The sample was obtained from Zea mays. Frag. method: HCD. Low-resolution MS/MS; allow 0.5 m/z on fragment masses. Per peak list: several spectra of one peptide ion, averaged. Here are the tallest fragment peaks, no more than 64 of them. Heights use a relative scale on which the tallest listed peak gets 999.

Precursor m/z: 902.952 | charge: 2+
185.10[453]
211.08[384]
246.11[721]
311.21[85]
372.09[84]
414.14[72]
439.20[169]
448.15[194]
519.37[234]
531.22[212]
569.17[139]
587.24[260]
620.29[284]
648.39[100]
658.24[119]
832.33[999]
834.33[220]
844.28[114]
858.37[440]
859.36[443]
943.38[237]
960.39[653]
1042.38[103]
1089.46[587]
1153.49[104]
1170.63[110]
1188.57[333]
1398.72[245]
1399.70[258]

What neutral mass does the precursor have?
Computed: 1803.889 Da. Method: (m/z − 1.00728) × 2.

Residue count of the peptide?
17 amino acid residues.

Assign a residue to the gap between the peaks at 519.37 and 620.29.
Gap of 100.92 observed, consistent with residue mass 101.05 for threonine (T).

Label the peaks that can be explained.
832.33	y8
246.11	y2
960.39	y9
1089.46	y10
1188.57	y11
620.29	y6
1399.70	y13 M+1
1398.72	y13
943.38	y9-NH3
519.37	y5
448.15	y4
1170.63	y11-H2O
414.14	b8-H2O(2+)

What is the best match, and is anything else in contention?
GFDSPLVEKPDTASDVK
Posterior probability: 0.99

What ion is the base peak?
m/z 832.33 is assigned as y8, that is, the last 8 residues (PDTASDVK), charge 1+.